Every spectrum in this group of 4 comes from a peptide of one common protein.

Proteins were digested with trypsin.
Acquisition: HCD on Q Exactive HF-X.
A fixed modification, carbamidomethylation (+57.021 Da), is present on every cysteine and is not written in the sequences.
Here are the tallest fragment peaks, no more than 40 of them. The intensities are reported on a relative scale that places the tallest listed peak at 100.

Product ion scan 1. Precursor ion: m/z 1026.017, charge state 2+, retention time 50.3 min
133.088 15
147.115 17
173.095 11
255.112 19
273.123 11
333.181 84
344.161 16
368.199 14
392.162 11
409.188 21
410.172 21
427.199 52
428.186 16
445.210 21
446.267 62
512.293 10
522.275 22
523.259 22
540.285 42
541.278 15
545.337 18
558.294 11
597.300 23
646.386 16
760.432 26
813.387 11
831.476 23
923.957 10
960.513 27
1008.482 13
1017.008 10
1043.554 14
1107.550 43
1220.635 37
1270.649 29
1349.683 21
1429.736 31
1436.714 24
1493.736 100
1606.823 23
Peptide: TANGTIGSEIM(ox)EANTVIGEK 99%
Fragment assignments: 147.115 (y1), 333.181 (y3), 446.267 (y4), 545.337 (y5), 646.386 (y6), 760.432 (y7), 831.476 (y8), 960.513 (y9), 1107.550 (y10), 1220.635 (y11), 1349.683 (y12), 1436.714 (y13), 1493.736 (y14), 1606.823 (y15), 173.095 (b2), 344.161 (b4), 445.210 (b5), 558.294 (b6), 1043.554 (y10-CH4SO), 1429.736 (y14-CH4SO), 427.199 (b5-H2O), 428.186 (b5-NH3), 540.285 (b6-H2O), 813.387 (b9-H2O), 1017.008 (parent-H2O^2+), 255.112 (int. NGT-H2O), 273.123 (int. NGT)

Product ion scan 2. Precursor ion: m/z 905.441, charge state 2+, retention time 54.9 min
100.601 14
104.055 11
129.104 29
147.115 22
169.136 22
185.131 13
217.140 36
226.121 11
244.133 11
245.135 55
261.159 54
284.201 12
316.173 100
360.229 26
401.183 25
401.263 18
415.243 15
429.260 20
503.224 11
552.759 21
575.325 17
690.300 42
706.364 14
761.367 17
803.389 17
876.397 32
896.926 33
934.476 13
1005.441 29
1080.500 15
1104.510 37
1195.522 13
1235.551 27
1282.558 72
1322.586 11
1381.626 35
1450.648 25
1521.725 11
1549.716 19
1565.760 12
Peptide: REDNFVDEVMSQVNK 99%
Fragment assignments: 147.115 (y1), 261.159 (y2), 360.229 (y3), 575.325 (y5), 706.364 (y6), 934.476 (y8), 401.183 (b3), 761.367 (b6), 876.397 (b7), 1005.441 (b8), 503.224 (b8^2+), 1104.510 (b9), 552.759 (b9^2+), 1235.551 (b10), 1322.586 (b11), 1450.648 (b12), 1549.716 (b13), 129.104 (y1-H2O), 244.133 (y2-NH3), 1521.725 (a13), 896.926 (parent-NH3^2+), 104.055 (Imm-M)

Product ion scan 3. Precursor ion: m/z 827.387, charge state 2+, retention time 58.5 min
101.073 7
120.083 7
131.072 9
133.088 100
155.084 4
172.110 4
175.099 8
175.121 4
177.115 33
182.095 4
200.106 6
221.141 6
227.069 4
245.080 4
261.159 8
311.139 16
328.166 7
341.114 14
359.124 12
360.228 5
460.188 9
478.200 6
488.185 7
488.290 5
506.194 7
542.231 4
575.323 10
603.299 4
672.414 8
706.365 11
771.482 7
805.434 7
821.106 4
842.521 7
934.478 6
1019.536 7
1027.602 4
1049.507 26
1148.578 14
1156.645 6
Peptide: EDNFVDEVMSQVNK 99%
Fragment assignments: 261.159 (y2), 360.228 (y3), 488.290 (y4), 575.323 (y5), 706.365 (y6), 805.434 (y7), 934.478 (y8), 1049.507 (y9), 1148.578 (y10), 245.080 (b2), 359.124 (b3), 506.194 (b4), 227.069 (b2-H2O), 341.114 (b3-H2O), 488.185 (b4-H2O), 478.200 (a4), 101.073 (Imm-Q), 120.083 (Imm-F)
Another precursor seems to contribute: QAQISMLGEHQVENAAVALEALR (3+), giving 175.121 (y1), 200.106 (b2), 328.166 (b3), 672.414 (y6), 771.482 (y7), 842.521 (y8), 1027.602 (y10), 1156.645 (y11)

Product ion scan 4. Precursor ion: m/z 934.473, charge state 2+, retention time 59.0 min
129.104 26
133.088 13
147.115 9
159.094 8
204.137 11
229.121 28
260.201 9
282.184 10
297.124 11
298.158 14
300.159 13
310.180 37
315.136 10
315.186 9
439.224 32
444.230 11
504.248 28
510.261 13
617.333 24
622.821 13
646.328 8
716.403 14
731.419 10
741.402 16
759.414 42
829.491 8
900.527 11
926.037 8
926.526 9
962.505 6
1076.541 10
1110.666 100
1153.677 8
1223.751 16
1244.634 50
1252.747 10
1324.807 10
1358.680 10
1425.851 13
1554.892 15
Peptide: (pyro)-QVVEANPANMEEALEIK 99%
Fragment assignments: 147.115 (y1), 260.201 (y2), 962.505 (y8), 1076.541 (y9), 1244.634 (y11), 622.821 (y11^2+), 1358.680 (y12), 310.180 (b3), 439.224 (b4), 510.261 (b5), 129.104 (y1-H2O), 282.184 (a3), 297.124 (int. EAN-H2O), 300.159 (int. VEA), 315.136 (int. EAN)
Another precursor seems to contribute: KWETTLPIALVIGNEGK (2+), giving 204.137 (y2), 315.186 (b2), 444.230 (b3), 504.248 (y5), 617.333 (y6), 646.328 (b5), 716.403 (y7), 759.414 (b6), 829.491 (y8), 900.527 (y9), 1110.666 (y11), 1153.677 (b10), 1223.751 (y12), 1252.747 (b11), 1324.807 (y13), 1425.851 (y14), 1554.892 (y15)

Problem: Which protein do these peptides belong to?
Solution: Elongation factor Ts (tsf, A0AAW8RBL8, Carnobacterium divergens).

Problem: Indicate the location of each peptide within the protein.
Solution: QVVEANPANMEEALEIK (99-115), TANGTIGSEIMEANTVIGEK (116-135), REDNFVDEVMSQVNK (279-293), EDNFVDEVMSQVNK (280-293).

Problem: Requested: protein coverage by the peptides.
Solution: 52/293 residues (18%).